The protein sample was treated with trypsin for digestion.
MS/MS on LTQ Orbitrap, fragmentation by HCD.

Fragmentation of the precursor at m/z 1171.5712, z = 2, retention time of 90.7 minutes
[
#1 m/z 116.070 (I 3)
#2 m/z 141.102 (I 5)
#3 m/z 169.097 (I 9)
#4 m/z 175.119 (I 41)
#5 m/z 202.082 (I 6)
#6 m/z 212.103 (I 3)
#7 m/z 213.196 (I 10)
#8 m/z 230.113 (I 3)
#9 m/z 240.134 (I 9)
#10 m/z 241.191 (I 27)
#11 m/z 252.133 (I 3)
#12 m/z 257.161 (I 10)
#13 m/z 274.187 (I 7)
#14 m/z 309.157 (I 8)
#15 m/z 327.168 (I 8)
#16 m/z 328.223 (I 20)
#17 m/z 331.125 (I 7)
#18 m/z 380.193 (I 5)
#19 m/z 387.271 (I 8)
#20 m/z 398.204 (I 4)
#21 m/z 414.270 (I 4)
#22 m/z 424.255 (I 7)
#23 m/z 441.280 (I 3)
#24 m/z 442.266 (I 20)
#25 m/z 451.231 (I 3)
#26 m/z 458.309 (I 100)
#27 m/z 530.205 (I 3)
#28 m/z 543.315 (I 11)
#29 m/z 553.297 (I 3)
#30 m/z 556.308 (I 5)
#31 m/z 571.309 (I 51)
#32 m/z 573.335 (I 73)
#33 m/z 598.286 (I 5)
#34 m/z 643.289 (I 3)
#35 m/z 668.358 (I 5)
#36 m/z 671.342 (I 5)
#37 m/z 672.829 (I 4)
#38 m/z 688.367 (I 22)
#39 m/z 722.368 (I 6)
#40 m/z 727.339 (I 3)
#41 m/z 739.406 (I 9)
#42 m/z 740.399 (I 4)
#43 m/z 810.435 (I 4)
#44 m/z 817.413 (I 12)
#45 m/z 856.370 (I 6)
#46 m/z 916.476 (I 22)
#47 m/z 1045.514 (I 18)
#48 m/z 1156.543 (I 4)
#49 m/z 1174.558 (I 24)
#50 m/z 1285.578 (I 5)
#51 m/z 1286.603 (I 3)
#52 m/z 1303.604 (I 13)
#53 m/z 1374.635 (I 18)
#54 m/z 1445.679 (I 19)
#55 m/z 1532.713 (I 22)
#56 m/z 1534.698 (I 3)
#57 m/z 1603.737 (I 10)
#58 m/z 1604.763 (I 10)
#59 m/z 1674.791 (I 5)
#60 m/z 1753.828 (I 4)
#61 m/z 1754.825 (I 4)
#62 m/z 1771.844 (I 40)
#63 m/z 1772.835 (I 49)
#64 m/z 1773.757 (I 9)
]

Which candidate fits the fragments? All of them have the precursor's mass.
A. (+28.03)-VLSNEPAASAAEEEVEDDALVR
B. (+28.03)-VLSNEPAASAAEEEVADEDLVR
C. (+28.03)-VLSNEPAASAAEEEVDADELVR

A = (+28.03)-VLSNEPAASAAEEEVEDDALVR.

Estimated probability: 90%
Fragment assignments:
  141.102 int. PA-CO
  169.097 int. PA
  175.119 y1
  202.082 int. SN
  212.103 int. AAS-H2O
  213.196 a2
  230.113 int. AAS
  240.134 int. PAA
  241.191 b2
  257.161 y2-NH3
  274.187 y2
  327.168 int. PAAS
  328.223 b3
  331.125 int. SNE
  387.271 y3
  398.204 int. PAASA
  414.270 a4
  424.255 b4-H2O
  441.280 y4-NH3
  442.266 b4
  458.309 y4
  543.315 a5
  553.297 b5-H2O
  556.308 y5-NH3
  571.309 b5
  573.335 y5
  668.358 b6
  671.342 y6-NH3
  688.367 y6
  722.368 b7-NH3
  739.406 b7
  810.435 b8
  817.413 y7
  916.476 y8
  1045.514 y9
  1156.543 y10-H2O
  1174.558 y10
  1285.578 y11-H2O
  1303.604 y11
  1374.635 y12
  1445.679 y13
  1532.713 y14
  1603.737 y15
  1674.791 y16
  1753.828 y17-H2O
  1754.825 y17-NH3
  1771.844 y17
  1772.835 y17 isotope